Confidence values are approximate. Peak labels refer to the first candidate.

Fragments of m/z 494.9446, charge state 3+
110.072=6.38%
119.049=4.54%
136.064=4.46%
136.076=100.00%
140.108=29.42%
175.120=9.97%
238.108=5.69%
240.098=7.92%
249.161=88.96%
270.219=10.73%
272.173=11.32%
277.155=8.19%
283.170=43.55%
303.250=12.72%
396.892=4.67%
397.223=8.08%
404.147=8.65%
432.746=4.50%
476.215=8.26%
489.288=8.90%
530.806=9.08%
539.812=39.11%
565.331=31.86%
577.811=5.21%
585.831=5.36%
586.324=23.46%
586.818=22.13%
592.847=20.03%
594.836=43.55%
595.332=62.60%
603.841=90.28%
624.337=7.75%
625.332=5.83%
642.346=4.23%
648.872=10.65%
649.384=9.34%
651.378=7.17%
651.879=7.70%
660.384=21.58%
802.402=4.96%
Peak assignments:
- y1 +R, 175.120
- y2 +P, 272.173
- y4 +HR, 565.331
- y4^2+, 283.170
- y6^2+ +K[Propionyl]D, 432.746
- y7^2+ +L, 489.288
- y8^2+ +T, 539.812
- y9^2+ +Q, 603.841
- y10^2+ +I, 660.384
- b2 +YI, 277.155
- y8-H2O^2+, 530.806
- y9-H2O^2+, 594.836
- y9-NH3^2+, 595.332
- y10-H2O^2+, 651.378
- a2, 249.161
- H immonium, 110.072
- Y immonium, 136.076
- y10-H2O^2+ isotope, 651.879
Matches:
* YIQTLK[Propionyl]DHRPR [90%]
Formula: C66H107N21O18
Calculated monoisotopic mass: 1481.8103 Da
Intensity explained: 73%
Bond coverage: 8 of 10
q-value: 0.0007
Taxon: Homo sapiens
Observed mass: 1481.812 Da

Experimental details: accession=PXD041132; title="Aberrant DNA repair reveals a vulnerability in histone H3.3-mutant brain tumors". Source organism: Homo sapiens. The study asks how pediatric glioma histone H3.3 mutations (K27M, G34R, G34V) affect histone modifications alongside aberrant DNA repair. U2OS cells expressing SNAP-tagged wild-type or mutant H3.3 were extracted, and histone bands were profiled for post-translational modifications by label-free LC-MS/MS, with solvent blanks included. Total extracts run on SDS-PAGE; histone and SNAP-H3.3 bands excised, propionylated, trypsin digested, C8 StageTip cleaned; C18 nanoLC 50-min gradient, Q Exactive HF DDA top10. Conditions of this sample: strain: U2OS; material: cells (histone gel bands from total extract). Enzyme: trypsin. Instrument: Q Exactive HF, HCD.